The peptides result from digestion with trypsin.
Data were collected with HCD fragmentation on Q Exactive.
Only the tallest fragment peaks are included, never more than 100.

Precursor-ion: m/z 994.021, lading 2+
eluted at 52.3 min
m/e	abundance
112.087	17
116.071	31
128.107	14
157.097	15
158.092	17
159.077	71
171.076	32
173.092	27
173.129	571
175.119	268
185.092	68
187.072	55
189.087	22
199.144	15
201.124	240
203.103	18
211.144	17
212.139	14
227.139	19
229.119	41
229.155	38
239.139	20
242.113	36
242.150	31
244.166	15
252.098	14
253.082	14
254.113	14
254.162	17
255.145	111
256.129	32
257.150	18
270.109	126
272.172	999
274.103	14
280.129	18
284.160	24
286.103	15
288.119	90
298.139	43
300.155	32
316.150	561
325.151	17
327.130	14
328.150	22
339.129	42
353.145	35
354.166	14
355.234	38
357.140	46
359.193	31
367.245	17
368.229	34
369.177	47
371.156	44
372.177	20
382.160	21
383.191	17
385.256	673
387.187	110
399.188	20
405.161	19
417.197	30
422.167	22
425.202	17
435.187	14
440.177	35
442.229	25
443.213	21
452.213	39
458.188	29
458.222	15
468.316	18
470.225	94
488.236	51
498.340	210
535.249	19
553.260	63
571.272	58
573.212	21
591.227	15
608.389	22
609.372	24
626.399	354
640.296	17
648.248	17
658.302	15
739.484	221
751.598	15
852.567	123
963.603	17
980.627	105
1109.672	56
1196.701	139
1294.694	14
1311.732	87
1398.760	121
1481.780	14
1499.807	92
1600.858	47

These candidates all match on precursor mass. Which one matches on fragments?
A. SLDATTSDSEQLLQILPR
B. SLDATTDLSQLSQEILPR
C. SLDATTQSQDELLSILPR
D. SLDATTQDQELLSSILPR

Which one? A, SLDATTSDSEQLLQILPR.

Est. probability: 99%
Peak labels:
mz,ion
272.172,y2
385.256,y3
173.129,a2
316.150,b3
626.399,y5
175.119,y1
201.124,b2
739.484,y6
498.340,y4
1196.701,y10
270.109,int(DAT-H2O)
852.567,y7
1398.760,y12
255.145,y2-NH3
387.187,b4
980.627,y8
470.225,b5-H2O
1499.807,y13
288.119,int(DAT)
1311.732,y11
159.077,int(DA-CO)
185.092,int(TT-H2O)
571.272,b6-H2O
1109.672,y9
187.072,int(DA)
488.236,b5
369.177,b4-H2O
1600.858,y14
298.139,b3-H2O
229.119,int(LD)
355.234,int(QLL)
368.229,y3-NH3
300.155,int(LDA)
171.076,int(TS-H2O)
359.193,a4
242.150,int(QL)
173.092,int(AT)
609.372,y5-NH3
189.087,int(TS)
405.161,int(TTSD)
468.316,int(LLQI)
203.103,int(TT)
112.087,imm(R-NH3)
211.144,int(LP)
367.245,y3-H2O
254.162,y2-H2O
158.092,y1-NH3
963.603,y8-NH3
658.302,b7-H2O
458.222,int(SEQL)
1294.694,y11-NH3